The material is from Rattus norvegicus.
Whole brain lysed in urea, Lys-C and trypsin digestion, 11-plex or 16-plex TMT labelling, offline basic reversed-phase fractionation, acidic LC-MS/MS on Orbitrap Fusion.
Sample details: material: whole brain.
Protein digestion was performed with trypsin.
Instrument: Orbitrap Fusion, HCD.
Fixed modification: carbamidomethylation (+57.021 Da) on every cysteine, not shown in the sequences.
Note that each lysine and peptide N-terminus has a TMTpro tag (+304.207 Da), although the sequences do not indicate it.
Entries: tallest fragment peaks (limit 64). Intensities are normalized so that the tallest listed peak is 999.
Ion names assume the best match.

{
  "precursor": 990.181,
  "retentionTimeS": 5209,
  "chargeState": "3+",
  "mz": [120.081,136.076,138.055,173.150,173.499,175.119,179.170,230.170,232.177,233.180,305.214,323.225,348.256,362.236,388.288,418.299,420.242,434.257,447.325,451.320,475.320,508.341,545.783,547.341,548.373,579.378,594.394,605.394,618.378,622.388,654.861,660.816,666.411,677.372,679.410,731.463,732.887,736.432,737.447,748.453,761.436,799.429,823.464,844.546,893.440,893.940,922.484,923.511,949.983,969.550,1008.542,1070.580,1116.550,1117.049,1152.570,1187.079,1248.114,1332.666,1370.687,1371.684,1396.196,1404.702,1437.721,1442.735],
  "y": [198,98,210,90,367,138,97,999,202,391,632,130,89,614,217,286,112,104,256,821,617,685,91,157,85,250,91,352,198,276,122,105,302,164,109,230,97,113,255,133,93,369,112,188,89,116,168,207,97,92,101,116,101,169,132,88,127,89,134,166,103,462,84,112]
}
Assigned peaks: 451.320: y1 +K, 508.341: y2 +G, 579.378: y3 +A, 666.411: y4 +S, 737.447: y5 +A, 923.511: y7 +GE, 1070.580: y8 +F, 799.429: y12++, 1117.049: y18++, 362.236: b1 +G, 475.320: b2 +L, 622.388: b3 +F, 679.410: b4 +G, 736.432: b5 +G, 823.464: b6 +S, 1008.542: b8 +GQ, 1371.684: b11 +TFD, 893.440: b14++ +REE, 949.983: b15++ +L, 1116.550: b18++ +FGE, 1187.079: b20-NH3++, 447.325: a2, 594.394: a3, 120.081: immonium F, 305.214: tag ion, 893.940: b14++ iso1
Rank 1: GLFGGSGQTFDREELFGEASAGK
Est. probability: 99%
Runners-up: none close
Mods: only the fixed ones
Chemical formula: C119[13C]14H204N30[15N]4O42
Theoretical neutral mass: 2967.5223 Da
Explained intensity: 50%
Bond coverage: 16 of 22
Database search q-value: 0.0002